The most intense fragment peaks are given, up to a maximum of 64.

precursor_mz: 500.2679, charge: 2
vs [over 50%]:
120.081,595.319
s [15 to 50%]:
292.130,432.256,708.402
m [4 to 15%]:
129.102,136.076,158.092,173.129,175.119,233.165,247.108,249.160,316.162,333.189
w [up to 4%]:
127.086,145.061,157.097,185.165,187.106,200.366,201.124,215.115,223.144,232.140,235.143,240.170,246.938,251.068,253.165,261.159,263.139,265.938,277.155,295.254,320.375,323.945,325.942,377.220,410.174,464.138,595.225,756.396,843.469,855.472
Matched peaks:
175.119	y1+ +R
232.140	y2+ +G
333.189	y3+ +T
432.256	y4+ +V
595.319	y5+ +Y
708.402	y6+ +L
855.472	y7+ +F
145.061	b2+ +SG
292.130	b3+ +F
158.092	y1-NH3+
215.115	y2-NH3+
316.162	y3-NH3+
173.129	int VT-CO
201.124	int VT
233.165	int FL-CO
235.143	int YV-CO
249.160	int LY-CO
261.159	int FL
263.139	int YV
277.155	int LY
120.081	immonium F
136.076	immonium Y
Peptide matches:
1. SGFLYVTGR - high
Modified residues: none
Calculated mass: 998.5185 Da
Intensity explained: 86%
Bond coverage: 7 of 8
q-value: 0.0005
Measured neutral mass: 998.521 Da
Order not shown by the fragments: S1-G2

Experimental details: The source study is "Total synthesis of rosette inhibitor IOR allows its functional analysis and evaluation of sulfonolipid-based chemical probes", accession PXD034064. Cleavage enzyme: trypsin.